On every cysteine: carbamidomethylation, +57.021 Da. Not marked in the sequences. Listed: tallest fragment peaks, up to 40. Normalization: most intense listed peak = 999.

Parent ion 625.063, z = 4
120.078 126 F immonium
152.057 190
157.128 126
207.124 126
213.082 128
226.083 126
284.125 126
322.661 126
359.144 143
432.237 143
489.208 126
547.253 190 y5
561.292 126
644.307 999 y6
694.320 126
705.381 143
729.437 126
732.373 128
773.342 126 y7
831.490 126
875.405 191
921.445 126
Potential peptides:
  VIITEGAFEGFQAIFTEPDGEAR | 0.60
  none of these | 0.40

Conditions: The sample comes from Escherichia coli. Conditions of this sample: extract: phosphopeptide enrichment. The protease here was trypsin. Spectra from TripleTOF 5600.